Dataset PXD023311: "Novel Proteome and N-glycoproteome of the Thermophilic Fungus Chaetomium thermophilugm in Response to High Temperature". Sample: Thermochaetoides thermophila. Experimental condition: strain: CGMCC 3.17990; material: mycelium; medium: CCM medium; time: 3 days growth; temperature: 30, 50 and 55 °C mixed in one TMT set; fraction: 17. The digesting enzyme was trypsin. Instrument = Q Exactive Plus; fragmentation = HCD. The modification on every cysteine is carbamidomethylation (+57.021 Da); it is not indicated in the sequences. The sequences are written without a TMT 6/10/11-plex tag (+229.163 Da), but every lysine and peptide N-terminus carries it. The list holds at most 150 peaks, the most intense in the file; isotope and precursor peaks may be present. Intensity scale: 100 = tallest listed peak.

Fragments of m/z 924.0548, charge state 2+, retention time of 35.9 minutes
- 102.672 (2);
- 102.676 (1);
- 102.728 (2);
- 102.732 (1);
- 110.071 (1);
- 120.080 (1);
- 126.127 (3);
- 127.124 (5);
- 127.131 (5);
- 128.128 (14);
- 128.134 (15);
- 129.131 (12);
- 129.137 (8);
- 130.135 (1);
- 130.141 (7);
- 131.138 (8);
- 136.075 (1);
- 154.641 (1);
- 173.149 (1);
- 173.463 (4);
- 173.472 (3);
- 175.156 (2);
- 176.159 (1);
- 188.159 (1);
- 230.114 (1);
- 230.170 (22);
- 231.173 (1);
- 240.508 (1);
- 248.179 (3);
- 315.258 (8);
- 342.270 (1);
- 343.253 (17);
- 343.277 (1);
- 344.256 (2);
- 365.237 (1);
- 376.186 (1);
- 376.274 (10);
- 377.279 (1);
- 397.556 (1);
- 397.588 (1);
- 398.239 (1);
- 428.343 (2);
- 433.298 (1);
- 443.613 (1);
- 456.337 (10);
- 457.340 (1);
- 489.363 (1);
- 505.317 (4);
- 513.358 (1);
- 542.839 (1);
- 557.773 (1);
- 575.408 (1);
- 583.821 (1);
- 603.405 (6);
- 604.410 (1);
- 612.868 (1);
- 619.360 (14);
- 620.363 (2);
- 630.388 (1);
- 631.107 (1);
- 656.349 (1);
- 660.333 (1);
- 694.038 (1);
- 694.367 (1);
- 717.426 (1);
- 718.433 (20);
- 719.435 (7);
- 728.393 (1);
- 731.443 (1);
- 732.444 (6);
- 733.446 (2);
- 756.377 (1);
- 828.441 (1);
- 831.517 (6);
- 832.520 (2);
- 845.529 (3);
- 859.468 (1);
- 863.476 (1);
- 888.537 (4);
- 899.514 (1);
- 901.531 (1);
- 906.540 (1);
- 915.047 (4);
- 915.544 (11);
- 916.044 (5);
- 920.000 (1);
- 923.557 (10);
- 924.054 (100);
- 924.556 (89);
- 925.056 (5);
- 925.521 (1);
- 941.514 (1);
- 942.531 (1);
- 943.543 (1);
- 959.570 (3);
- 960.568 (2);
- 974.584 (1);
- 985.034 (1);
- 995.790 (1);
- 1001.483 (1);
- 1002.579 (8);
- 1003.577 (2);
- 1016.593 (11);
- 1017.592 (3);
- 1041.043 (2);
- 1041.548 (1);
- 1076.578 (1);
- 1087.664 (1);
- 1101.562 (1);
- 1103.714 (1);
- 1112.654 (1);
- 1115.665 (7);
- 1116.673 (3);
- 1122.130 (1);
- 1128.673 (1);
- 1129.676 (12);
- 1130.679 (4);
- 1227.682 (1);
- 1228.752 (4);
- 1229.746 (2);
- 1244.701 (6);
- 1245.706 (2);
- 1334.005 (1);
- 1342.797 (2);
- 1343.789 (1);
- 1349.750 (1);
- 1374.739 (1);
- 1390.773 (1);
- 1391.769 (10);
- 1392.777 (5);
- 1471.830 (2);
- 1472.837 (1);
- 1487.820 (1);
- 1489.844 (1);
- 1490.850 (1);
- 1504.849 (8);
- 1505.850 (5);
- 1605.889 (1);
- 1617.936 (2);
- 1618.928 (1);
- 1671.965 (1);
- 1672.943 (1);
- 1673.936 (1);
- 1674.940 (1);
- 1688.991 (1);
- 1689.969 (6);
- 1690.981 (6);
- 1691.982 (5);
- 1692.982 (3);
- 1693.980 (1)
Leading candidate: IIFDLGNLINEK
Confidence: 0.99
PTMs: only the fixed ones
Formula: C80[13C]8H145N17[15N]2O23
Calculated mass: 1846.0970 Da
Precursor error: -1.0 ppm
Intensity explained: 84%
Bonds covered: 11 of 11
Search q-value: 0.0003
Protein: Peptide N-acetyl-beta-D-glucosaminyl asparaginase amidase A N-terminal domain-containing protein (CTHT_0051300, G0SDC6)
Position in protein: 110-121
Protein's organism: Chaetomium thermophilum
Fragment annotation: 120.080 immonium F, 126.127 reporter ion, 127.124 reporter ion, 127.131 reporter ion, 128.128 reporter ion, 128.134 reporter ion, 129.131 reporter ion, 129.137 reporter ion, 130.135 reporter ion, 130.141 reporter ion, 131.138 reporter ion, 230.170 intact tag, 231.173 intact tag iso1, 315.258 a1, 343.253 b1, 344.256 b1 iso1, 376.186 int(IFD), 376.274 y1, 377.279 y1 iso1, 398.239 int(LGNL), 428.343 a2, 456.337 b2, 457.340 b2 iso1, 505.317 y2, 575.408 a3, 603.405 b3, 604.410 b3 iso1, 619.360 y3, 620.363 y3 iso1, 718.433 b4, 719.435 b4 iso1, 732.444 y4, 733.446 y4 iso1, 831.517 b5, 832.520 b5 iso1, 845.529 y5, 888.537 b6, 915.047 prec-H2O++, 915.544 prec-NH3++, 916.044 prec-NH3++ iso1, 924.054 prec++, 924.556 prec++ iso1, 925.056 prec++ iso2, 959.570 y6, 960.568 y6 iso1, 974.584 a7, 1002.579 b7, 1003.577 b7 iso1, 1016.593 y7, 1017.592 y7 iso1, 1087.664 a8, 1112.654 y8-NH3, 1115.665 b8, 1116.673 b8 iso1, 1129.676 y8, 1130.679 y8 iso1, 1227.682 y9-NH3, 1228.752 b9, 1229.746 b9 iso1, 1244.701 y9, 1245.706 y9 iso1, 1342.797 b10, 1343.789 b10 iso1, 1374.739 y10-NH3, 1391.769 y10, 1392.777 y10 iso1, 1471.830 b11, 1472.837 b11 iso1, 1487.820 y11-NH3, 1504.849 y11, 1505.850 y11 iso1